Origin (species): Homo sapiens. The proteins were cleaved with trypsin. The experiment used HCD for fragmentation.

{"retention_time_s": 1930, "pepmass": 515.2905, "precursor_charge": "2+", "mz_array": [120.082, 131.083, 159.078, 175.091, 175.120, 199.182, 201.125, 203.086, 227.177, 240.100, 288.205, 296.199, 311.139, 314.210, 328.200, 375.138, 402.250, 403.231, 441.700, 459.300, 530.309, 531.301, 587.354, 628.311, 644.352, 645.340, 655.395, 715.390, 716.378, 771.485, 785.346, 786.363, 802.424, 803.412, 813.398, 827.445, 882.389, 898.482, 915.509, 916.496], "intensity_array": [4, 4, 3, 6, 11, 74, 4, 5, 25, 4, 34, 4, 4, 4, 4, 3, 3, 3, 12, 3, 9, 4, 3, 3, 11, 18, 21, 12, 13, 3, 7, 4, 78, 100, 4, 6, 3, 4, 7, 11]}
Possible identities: {"LLSAN[+0.9840]QNIR": "60%", "LLSANQN[+0.9840]IR": "25%", "LLSANQ[+0.9840]NIR": "10%"}
The fragments leave the site open.
Source protein: Radial spoke head 14 homolog (RSPH14, Q9UHP6)
Ion assignments, assuming the first: y7+ (803.41), a2+ (199.18), y2+ (288.21), b2+ (227.18), y5+ (645.34), y6+ (716.38), y8+ (916.50), y1+ (175.12), y4+ (530.31), b3+ (314.21), y8-H2O+ (898.48), b3-H2O+ (296.20), internal LS (201.13), internal SA-CO (131.08), y5-NH3+ (628.31), y3+ (402.25), internal SA (159.08)